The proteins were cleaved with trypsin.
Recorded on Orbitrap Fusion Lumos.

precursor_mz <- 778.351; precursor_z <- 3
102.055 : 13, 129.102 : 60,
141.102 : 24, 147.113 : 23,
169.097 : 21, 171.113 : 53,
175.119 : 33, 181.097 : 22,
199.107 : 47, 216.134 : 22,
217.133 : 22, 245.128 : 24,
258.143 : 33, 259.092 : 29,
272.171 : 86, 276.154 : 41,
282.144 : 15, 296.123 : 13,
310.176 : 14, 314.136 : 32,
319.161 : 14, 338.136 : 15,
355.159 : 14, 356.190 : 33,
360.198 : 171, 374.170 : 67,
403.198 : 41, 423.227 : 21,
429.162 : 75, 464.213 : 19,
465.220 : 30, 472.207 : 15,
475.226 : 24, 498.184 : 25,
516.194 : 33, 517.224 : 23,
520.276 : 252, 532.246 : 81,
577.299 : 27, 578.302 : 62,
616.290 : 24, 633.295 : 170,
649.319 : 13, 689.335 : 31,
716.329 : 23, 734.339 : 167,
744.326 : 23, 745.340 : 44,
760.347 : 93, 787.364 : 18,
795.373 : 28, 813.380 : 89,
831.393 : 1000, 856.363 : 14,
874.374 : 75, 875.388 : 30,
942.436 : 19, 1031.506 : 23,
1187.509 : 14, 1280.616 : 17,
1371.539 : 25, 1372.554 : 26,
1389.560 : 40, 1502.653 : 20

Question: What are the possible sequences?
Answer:
1) SKEGDVEEPTDDSLPTTGDAGGR, 0.99

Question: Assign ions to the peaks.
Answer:
- immonium E, 102.055
- y1, 175.119
- b2-NH3, 199.107
- b2, 216.134
- int KE, 258.143
- int EE, 259.092
- int PTD-H2O, 296.123
- int PTD, 314.136
- y4, 360.198
- int PTDD, 429.162
- y5, 475.226
- int PTDDS, 516.194
- b5, 517.224
- y6, 532.246
- b6, 616.290
- y7, 633.295
- y8-H2O, 716.329
- y8, 734.339
- b7, 745.340
- y9-H2O, 813.380
- y9, 831.393
- b8-H2O, 856.363
- b8, 874.374
- y11, 1031.506
- b11, 1187.509
- b13-H2O, 1371.539
- b13-NH3, 1372.554
- b13, 1389.560
- b14, 1502.653